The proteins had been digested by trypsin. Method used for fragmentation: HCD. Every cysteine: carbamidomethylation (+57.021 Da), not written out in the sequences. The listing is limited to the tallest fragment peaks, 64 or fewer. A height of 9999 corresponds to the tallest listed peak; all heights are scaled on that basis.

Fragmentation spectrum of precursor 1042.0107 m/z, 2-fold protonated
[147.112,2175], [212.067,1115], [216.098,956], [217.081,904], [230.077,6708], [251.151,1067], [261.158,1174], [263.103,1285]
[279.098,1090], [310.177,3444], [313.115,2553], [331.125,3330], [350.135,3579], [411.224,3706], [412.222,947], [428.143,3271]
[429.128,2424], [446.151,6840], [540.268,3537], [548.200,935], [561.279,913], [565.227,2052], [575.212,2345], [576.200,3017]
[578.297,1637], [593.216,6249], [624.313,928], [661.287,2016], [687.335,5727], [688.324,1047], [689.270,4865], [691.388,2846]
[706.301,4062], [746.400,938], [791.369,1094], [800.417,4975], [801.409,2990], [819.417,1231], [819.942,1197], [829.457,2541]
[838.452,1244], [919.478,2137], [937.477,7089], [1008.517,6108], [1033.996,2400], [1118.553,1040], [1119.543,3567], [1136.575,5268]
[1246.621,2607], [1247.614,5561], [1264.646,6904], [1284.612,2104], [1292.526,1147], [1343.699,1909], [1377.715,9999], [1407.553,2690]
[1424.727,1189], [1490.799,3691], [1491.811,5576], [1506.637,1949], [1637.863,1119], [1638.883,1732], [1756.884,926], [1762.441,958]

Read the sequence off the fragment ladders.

With m/z 1042.0107 and charge 2+, the precursor has a neutral mass of 2082.007 Da.

From a start of water plus a proton (19.018), the y ions read from the C-terminal end:
y1 147.112: +128.094 = K
y2 310.177: +163.065 = Y
y3 411.224: +101.047 = T
y4 540.268: +129.044 = E
y5 687.335: +147.067 = F
y6 800.417: +113.082 = L/I
y7 937.477: +137.060 = H
y8 1008.517: +71.040 = A
y9 1136.575: +128.058 = Q
y10 1264.646: +128.071 = Q
y11 1377.715: +113.069 = L/I
y12 1490.799: +113.084 = L/I
y13 1637.863: +147.064 = F
MH+ minus the last y ion: 445.15 = residues left unassigned

b ladder as read from the N-terminus, with a proton (1.007) as the base:
b2 230.077: +229.070 = possibly D + N
b3 331.125: +101.048 = T
b4 446.151: +115.026 = D
b5 593.216: +147.065 = F
b6 706.301: +113.085 = L/I

Sequence with mass gaps: [229.070 Da]TDFLLQQAHLFETYK. L = Leu or Ile.

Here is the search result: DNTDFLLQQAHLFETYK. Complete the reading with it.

229.070 = DN (calculated 229.070)
The peptide's calculated mass is 2082.006 Da.

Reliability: very strong
Peak labels:
ion	m/z
y1	147.11
y2	310.18
y3	411.22
y4	540.27
y5	687.34
y6	800.42
y7	937.48
y8	1008.52
y9	1136.58
y10	1264.65
y11	1377.72
y12	1490.80
y13	1637.86
b2	230.08
b3	331.13
b4	446.15
b5	593.22
b6	706.30
y7-H2O	919.48
y9-H2O	1118.55
y9-NH3	1119.54
y10-H2O	1246.62
y10-NH3	1247.61
y10-NH3++	624.31
b2-H2O	212.07
b3-H2O	313.12
b4-H2O	428.14
b4-NH3	429.13
b5-H2O	575.21
b5-NH3	576.20
b6-NH3	689.27
a5	565.23
int(NT)	216.10
int(TD)	217.08
int(HL)	251.15
int(FL)	261.16
int(DF)	263.10
y12 isotope	1491.81